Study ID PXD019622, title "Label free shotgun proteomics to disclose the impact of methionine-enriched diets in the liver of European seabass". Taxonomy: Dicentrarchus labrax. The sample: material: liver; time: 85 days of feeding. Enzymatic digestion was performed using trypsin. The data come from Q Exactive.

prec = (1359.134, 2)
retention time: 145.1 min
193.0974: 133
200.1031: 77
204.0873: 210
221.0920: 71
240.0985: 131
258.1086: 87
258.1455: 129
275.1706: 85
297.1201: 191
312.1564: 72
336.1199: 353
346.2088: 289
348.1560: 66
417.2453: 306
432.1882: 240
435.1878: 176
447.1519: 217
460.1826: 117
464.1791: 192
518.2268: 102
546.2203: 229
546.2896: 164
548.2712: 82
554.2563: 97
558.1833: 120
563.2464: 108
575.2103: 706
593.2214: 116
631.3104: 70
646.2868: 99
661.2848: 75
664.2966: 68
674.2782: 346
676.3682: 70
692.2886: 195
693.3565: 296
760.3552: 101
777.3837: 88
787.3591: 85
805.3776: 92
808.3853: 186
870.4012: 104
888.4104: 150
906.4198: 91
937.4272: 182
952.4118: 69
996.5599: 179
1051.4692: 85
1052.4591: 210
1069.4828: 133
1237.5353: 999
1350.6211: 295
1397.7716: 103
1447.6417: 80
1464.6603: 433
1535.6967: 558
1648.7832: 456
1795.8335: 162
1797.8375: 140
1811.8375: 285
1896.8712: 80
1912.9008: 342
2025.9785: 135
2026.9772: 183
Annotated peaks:
275.1706,y2+ +QK
346.2088,y3+ +A
417.2453,y4+ +A
546.2896,y5+ +E
693.3565,y6+ +F
808.3853,y7+ +D
937.4272,y8+ +E
1052.4591,y9+ +D
1237.5353,y11+ +GQ
1350.6211,y12+ +I
1464.6603,y13+ +N
1535.6967,y14+ +A
1648.7832,y15+ +L
1811.8375,y16+ +Y
1912.9008,y17+ +T
2025.9785,y18+ +I
258.1086,b2+ +EQ
593.2214,b5+ +GYD
692.2886,b6+ +V
805.3776,b7+ +I
906.4198,b8+ +T
1069.4828,b9+ +Y
258.1455,y2-NH3+
1447.6417,y13-NH3+
240.0985,b2-H2O+
297.1201,b3-H2O+
460.1826,b4-H2O+
575.2103,b5-H2O+
674.2782,b6-H2O+
787.3591,b7-H2O+
888.4104,b8-H2O+
1051.4692,b9-H2O+
664.2966,a6+
777.3837,a7+
193.0974,int(GY-CO)
200.1031,int(AQ)
221.0920,int(GY)
336.1199,int(GYD)
348.1560,int(FEA)
435.1878,int(GYDV)
464.1791,int(QGYD)
2026.9772,y18+ iso1
Putative peptide: EQGYDVITYLANIGQDEDFEAAQK - 99%
Modifications: none
Calculated monoisotopic mass: 2716.2504 Da
Share of listed intensity explained: 77%
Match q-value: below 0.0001
Neutral mass: 2716.253 Da
Order not fixed by the main ion series: E1-Q2, G3-D5, G14-Q15, Q23-K24